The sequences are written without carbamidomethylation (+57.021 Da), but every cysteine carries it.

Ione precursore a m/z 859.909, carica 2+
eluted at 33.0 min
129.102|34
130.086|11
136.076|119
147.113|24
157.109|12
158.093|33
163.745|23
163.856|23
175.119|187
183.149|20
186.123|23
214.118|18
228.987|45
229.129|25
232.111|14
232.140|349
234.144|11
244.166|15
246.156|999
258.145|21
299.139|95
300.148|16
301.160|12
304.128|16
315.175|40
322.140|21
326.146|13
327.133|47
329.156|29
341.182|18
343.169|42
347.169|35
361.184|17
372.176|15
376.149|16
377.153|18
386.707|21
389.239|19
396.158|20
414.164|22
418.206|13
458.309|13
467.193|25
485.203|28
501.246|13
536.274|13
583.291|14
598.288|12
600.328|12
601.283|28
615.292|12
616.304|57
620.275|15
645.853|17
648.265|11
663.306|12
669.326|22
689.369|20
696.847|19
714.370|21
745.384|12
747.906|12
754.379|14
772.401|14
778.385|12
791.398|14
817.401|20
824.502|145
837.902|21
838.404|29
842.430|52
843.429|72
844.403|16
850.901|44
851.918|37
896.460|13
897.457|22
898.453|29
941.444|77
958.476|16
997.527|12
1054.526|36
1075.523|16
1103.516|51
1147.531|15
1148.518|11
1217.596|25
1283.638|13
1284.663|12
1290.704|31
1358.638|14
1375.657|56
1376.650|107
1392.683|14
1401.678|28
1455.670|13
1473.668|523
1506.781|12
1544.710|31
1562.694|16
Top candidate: YYSAYLGERPTGN(deam)AR
Conf.: confident, 99%
Modifications: deamidation on N13; Theoretical neutral mass: 1717.8060 Da; Explained intensity: 60%; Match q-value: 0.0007; Residues whose order the peaks leave open: G7-E8, P10-T11
Fragment matches: 175.119 (y1), 246.156 (y2), 361.184 (y3), 418.206 (y4), 616.304 (y6), 772.401 (y7), 386.707 (y7++), 958.476 (y9), 536.274 (y10++), 1392.683 (y13), 696.847 (y13++), 778.385 (y14++), 327.133 (b2), 414.164 (b3), 485.203 (b4), 648.265 (b5), 1103.516 (b9), 1358.638 (b12), 1473.668 (b13), 1544.710 (b14), 157.109 (y1-H2O), 158.093 (y1-NH3), 229.129 (y2-NH3), 501.246 (y5-H2O), 598.288 (y6-H2O), 941.444 (y9-NH3), 1054.526 (y10-NH3), 1217.596 (y11-NH3), 1375.657 (y13-NH3), 396.158 (b3-H2O), 467.193 (b4-H2O), 1455.670 (b13-H2O), 299.139 (a2), 620.275 (a5), 1075.523 (a9), 850.901 (precursor-H2O++), 304.128 (int YSA-H2O), 322.140 (int YSA), 136.076 (Y immonium)

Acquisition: Conditions of this sample: organism: Metallosphaera javensis; material: whole cells; treatment: none (host monoculture). Peptides were produced with trypsin as the protease. MS instrument: Orbitrap Exploris 480 | fragmentation: HCD.